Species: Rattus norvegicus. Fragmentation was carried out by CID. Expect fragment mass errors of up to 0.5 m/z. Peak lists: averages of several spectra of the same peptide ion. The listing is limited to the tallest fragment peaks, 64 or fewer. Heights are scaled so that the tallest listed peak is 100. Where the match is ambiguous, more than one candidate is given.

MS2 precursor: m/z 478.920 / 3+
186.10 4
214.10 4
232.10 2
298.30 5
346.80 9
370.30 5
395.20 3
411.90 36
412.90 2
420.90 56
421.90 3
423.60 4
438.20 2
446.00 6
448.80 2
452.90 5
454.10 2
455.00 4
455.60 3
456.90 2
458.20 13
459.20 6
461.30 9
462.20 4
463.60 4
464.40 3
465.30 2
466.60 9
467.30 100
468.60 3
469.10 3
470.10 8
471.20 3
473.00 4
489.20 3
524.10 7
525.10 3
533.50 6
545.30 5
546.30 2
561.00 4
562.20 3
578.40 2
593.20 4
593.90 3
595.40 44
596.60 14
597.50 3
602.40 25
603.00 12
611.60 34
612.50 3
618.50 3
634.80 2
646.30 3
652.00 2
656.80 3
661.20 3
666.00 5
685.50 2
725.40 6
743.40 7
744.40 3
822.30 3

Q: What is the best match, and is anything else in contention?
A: NVRPQPPTSPEGR (0.99)

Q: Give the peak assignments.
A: 232.10 -> y2; 458.20 -> y4; 545.30 -> y5; 646.30 -> y6; 743.40 -> y7; 420.90 -> y8^2; 611.60 -> y11^2; 214.10 -> b2; 370.30 -> b3; 467.30 -> b4; 595.40 -> b5; 346.80 -> b6^2; 395.20 -> b7^2; 411.90 -> y8-H2O^2; 602.40 -> b11^2 or y11-H2O^2; 546.30 -> y5 13C; 596.60 -> b5 13C; 744.40 -> y7 13C

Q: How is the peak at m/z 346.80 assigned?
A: The ion b6^2 accounts for m/z 346.80: the first 6 residues (NVRPQP), charge 2+.

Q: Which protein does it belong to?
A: Utrophin (Utrn, G3V7L1), residues 1397 to 1409.

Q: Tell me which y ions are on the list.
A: y2, y4, y5, y6, y7, y8 and y11.

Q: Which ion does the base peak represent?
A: The m/z 467.30 peak is b4, meaning the first 4 residues (NVRP), charge 1+.